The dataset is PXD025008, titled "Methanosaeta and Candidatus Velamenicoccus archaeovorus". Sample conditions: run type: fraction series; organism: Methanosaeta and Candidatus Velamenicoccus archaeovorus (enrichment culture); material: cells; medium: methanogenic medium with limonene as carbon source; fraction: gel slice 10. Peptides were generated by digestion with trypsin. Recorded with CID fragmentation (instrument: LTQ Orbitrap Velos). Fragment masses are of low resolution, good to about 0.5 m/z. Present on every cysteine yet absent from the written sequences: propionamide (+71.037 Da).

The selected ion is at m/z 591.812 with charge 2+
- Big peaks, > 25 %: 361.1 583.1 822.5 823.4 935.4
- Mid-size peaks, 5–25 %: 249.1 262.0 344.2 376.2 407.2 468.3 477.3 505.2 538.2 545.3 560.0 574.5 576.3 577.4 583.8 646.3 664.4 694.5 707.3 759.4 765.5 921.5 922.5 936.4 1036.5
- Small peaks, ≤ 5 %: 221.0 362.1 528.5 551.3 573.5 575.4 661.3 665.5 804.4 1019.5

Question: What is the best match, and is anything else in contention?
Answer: M[Oxidation]NVGTSGLFLK (0.99)

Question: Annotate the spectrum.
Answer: y8+ (822.5) | precursor-H2O++ (583.1) | y8+ iso1 (823.4) | b3+ (361.1) | y9+ (921.5) | precursor-NH3++ (583.8) | b2+ (262.0) | y6+ (664.4) | b8-NH3+ (759.4) | y7+ (765.5) | y9+ iso1 (922.5) | b3-NH3+ (344.2) | b10+ (1036.5) | y3+ (407.2) | b3+ iso1 (362.1) | y8-H2O+ (804.4) | b10-NH3+ (1019.5) | y6+ iso1 (665.5)

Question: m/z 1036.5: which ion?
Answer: The ion observed at m/z 1036.5 is b10+. It represents the first 10 residues (MNVGTSGLFL), charge 1+.

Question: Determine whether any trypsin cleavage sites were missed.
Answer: No.

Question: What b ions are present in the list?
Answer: b2, b3 and b10.

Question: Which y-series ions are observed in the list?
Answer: y3, y6, y7, y8 and y9.